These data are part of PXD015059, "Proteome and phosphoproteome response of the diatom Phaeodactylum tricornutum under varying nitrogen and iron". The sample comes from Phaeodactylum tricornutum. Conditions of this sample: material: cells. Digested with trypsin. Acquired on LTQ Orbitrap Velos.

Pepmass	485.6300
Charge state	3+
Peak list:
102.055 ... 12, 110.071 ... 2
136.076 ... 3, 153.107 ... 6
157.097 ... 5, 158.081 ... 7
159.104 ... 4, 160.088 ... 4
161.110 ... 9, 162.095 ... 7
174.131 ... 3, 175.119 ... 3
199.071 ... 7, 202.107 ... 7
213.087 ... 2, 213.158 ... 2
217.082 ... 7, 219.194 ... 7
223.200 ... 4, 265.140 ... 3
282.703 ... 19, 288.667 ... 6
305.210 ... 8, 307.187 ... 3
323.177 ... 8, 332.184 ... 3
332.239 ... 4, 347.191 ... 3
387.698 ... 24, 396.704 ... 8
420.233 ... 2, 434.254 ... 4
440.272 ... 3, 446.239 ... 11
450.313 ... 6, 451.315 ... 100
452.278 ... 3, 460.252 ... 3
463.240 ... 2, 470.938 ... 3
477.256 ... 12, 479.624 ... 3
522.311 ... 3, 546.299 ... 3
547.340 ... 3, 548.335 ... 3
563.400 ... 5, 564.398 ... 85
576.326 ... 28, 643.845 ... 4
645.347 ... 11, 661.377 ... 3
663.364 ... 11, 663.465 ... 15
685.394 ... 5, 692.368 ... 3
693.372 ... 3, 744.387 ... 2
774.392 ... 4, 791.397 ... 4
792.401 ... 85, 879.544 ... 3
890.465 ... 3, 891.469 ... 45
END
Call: (itraq8)-DGVSEVLK(itraq8) (very high, 99%)
Monoisotopic mass: 1453.8602 Da | Mass error: +5.5 ppm | Matched intensity: 70% | Bonds covered: 7 of 7 | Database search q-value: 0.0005 | From protein: Uncharacterized protein (PHATRDRAFT_18027, B7FRT7) | Residues: 355-362 | Precursor neutral mass: 1453.868 Da | Residues whose order the peaks leave open: none
Peak assignments:
  451.315 y1
  564.398 y2
  792.401 b5
  891.469 b6
  576.326 b3
  282.703 y2(2+)
  663.465 y3
  102.055 immonium E
  477.256 b2
  645.347 b4-H2O
  663.364 b4
  305.210 intact tag
  217.082 internal-SE
  199.071 internal-SE-H2O
  157.097 internal-GV
  774.392 b5-H2O
  332.239 y3(2+)
  879.544 y5
  479.624 precursor-H2O(3+)
  440.272 y5(2+)
  548.335 a3
  420.233 b1
  213.158 internal-VL